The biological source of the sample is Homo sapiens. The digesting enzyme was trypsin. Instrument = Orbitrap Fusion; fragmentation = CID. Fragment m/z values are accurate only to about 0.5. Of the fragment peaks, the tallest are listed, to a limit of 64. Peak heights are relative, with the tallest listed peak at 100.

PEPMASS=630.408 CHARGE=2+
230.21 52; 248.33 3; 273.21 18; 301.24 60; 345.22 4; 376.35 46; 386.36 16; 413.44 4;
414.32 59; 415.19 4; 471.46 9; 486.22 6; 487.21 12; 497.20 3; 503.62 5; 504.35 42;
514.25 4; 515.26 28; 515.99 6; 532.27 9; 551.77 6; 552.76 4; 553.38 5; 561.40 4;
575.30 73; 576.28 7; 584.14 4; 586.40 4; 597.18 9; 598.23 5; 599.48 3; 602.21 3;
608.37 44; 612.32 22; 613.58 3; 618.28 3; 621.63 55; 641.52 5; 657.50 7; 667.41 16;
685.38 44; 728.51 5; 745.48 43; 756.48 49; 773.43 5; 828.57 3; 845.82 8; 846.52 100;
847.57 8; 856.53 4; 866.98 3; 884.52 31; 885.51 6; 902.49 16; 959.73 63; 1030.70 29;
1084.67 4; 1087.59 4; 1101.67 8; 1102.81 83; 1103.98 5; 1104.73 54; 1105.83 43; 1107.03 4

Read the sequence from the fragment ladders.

The precursor's neutral mass is 1258.801 Da, given m/z 630.408 and charge 2+.

The y ladder begins at 19.018 (water plus a proton) and is read from the C-terminus:
y1 376.35: +357.33 = K(+229.16)
y2 504.35: +128.00 = Q
y3 575.30: +70.95 = A
y 745.48: +170.18 = possibly A + V, or G + L/I
y 846.52: +101.04 = T
y 959.73: +113.21 = L/I
From the last y ion up to MH+: 300.08 = A with the terminal +229.16

For the b series, read from the N-terminus and start from a proton (1.007):
b1 301.24: +300.23 = A with the terminal +229.16
b2 414.32: +113.08 = L/I
b3 515.26: +100.94 = T
b 685.38: +170.12 = possibly A + V, or G + L/I
b 756.48: +71.10 = A
b 884.52: +128.04 = Q
The whole peptide (MH+ - H2O) lies 357.28 above the last b ion, matching K(+229.16)

What the steps support is [TMT6plex]-ALT[gap 170.12]AQK[TMT6plex]; they leave the rest open. Each L may be isoleucine.

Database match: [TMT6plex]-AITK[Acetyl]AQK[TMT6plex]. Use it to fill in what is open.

170.12 Da is K[Acetyl], whose residues add up to 170.106.
The peptide's calculated mass is 1258.801 Da.

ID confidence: very strong, 99%
Fragment annotation: {"376.35": "y1", "504.35": "y2", "575.30": "y3", "745.48": "y4", "846.52": "y5", "959.73": "y6", "301.24": "b1", "414.32": "b2", "515.26": "b3", "685.38": "b4", "756.48": "b5", "884.52": "b6", "828.57": "y5-H2O", "471.46": "y6-H2O 2+", "667.41": "b4-H2O", "273.21": "a1", "386.36": "a2", "657.50": "a4", "856.53": "a6", "487.21": "y2-NH3 or a3", "621.63": "prec-H2O 2+", "415.19": "b2 13C", "576.28": "y3 13C", "847.57": "y5 13C", "885.51": "b6 13C"}